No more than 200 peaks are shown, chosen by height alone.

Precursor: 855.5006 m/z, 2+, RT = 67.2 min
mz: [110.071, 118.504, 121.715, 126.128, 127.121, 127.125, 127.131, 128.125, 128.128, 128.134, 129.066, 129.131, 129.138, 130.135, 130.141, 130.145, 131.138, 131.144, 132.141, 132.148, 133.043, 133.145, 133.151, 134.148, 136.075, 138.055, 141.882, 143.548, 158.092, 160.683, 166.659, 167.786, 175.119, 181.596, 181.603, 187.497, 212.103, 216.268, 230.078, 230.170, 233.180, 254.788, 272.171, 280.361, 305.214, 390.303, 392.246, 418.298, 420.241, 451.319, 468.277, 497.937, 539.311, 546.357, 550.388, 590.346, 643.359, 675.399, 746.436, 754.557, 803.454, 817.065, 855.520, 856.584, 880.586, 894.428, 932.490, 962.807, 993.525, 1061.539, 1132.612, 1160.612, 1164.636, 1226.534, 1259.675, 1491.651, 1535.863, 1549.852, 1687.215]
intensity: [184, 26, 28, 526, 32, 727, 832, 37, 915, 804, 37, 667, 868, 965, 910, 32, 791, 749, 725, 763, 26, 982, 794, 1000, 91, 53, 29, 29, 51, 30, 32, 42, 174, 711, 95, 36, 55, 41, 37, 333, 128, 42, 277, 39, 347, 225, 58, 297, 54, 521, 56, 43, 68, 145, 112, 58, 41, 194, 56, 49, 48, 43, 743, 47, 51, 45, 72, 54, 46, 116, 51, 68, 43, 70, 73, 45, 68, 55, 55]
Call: [TMTpro]-IQEAGT[Formyl]EVVK[TMTpro]
Assignment confidence: 0.90
Other possibilities: -
Modifications: a TMTpro tag on the N-terminus, formylation on T6 and a TMTpro tag on K10
Chemical formula: C63[13C]14H130N14[15N]4O24
Cleavages seen: 8 of 9
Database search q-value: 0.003
Order taken from the database: T6-E7
Marked peaks: 451.319 [y1 +K[TMTpro]]; 550.388 [y2 +V]; 1164.636 [y8]; 418.298 [b1 +[TMTpro]-I]; 546.357 [b2 +Q]; 675.399 [b3 +E]; 746.436 [b4 +A]; 803.454 [b5 +G]; 1061.539 [b7 +T[Formyl]E]; 1160.612 [b8 +V]; 1259.675 [b9 +V]; 390.303 [a1]; 1132.612 [a8]; 305.214 [intact tag]; 126.128 [reporter ion]; 127.121 [reporter ion]; 127.125 [reporter ion]; 127.131 [reporter ion]; 128.125 [reporter ion]; 128.128 [reporter ion]; 128.134 [reporter ion]; 129.131 [reporter ion]; 129.138 [reporter ion]; 130.135 [reporter ion]; 130.141 [reporter ion]; 130.145 [reporter ion]; 131.138 [reporter ion]; 131.144 [reporter ion]; 132.141 [reporter ion]; 132.148 [reporter ion]; 133.145 [reporter ion]; 133.151 [reporter ion]; 134.148 [reporter ion]

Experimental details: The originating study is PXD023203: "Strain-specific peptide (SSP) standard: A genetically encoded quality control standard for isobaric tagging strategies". Origin (species): Mus musculus. Sample conditions: material: liver; mixed channels: liver from 8 mouse strains (129S1/SvImJ, A/J, C57BL/6J, CAST/EiJ, NOD/ShiLtJ, NZO/HlLtJ, PWK/PhJ, WSB/EiJ). For digestion, trypsin was used. Fragmentation by HCD; spectra measured on Orbitrap Eclipse.